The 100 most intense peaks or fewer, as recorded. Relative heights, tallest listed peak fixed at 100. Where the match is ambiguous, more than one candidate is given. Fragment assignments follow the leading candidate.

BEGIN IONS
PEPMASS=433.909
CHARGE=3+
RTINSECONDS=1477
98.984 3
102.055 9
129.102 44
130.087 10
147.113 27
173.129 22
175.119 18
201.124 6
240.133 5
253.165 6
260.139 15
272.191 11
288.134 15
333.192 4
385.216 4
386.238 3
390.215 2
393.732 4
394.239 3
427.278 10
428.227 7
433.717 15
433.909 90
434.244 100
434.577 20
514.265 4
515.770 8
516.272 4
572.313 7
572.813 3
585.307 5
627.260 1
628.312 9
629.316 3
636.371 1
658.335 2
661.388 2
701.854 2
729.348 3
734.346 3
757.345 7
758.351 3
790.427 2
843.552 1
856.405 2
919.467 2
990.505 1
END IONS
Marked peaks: 175.119 (y1 +R) | 272.191 (y4²⁺ +VLR) | 393.732 (y6²⁺ +NE) | 515.770 (y8²⁺ +DE) | 385.216 (b3 +LRD) | 514.265 (b4 +E) | 628.312 (b5 +N) | 757.345 (b6 +E) | 856.405 (b7 +V) | 427.278 (y3-NH3) | 585.307 (y9-NH3²⁺) | 253.165 (b2-NH3) | 729.348 (a6) | 428.227 (prec-NH3³⁺) | 433.909 (prec³⁺) | 102.055 (Imm-E) | 434.244 (prec³⁺ iso1) | 434.577 (prec³⁺ iso2) | 516.272 (y8²⁺ iso1) | 629.316 (b5 iso1) | 758.351 (b6 iso1)
Candidates:
#1 LRDENEVLRR	99%
Mods: none
Formula: C53H94N20O18
Calculated monoisotopic mass: 1298.7055 Da
Intensity explained: 62%
Cleavages seen: 7 of 9
From protein: Uveal autoantigen with coiled-coil domains and ankyrin repeats (Uaca, Q8CGB3)
Protein's organism: Mus musculus
Neutral mass: 1298.705 Da

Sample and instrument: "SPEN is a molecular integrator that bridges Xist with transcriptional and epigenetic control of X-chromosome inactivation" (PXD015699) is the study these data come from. The sample material stems from Mus musculus. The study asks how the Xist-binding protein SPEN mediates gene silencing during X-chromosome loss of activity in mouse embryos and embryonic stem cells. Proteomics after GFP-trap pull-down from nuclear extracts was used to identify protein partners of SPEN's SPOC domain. Sample details: material: nuclear extract; extract: GFP-trap immunoprecipitate. Peptides were generated by digestion with trypsin. Spectra were recorded on Q Exactive HF-X using HCD fragmentation.